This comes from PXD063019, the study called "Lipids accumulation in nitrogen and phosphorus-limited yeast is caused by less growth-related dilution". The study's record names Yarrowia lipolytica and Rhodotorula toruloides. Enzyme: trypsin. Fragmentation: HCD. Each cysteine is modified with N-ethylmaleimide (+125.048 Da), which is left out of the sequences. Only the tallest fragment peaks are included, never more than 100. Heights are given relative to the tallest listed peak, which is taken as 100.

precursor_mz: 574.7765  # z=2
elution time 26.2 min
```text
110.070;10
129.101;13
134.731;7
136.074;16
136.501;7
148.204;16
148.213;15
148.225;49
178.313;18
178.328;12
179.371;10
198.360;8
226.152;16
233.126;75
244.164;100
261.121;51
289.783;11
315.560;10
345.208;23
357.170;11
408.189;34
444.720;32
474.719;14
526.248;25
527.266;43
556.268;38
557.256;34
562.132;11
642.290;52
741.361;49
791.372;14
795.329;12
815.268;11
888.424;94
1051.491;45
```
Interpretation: PYFVDHNTR
Chance of being right: 0.99
Theoretical neutral mass: 1147.5411 Da | Precursor mass error: -2.3 ppm | Bond coverage: 5 of 8 | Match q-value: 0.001 | Measured neutral mass: 1147.538 Da
Peak assignments:
110.070 → immonium H
136.074 → immonium Y
233.126 → a2
261.121 → b2
408.189 → b3
444.720 → y7^2
526.248 → y8^2
527.266 → y4
642.290 → y5
741.361 → y6
888.424 → y7
1051.491 → y8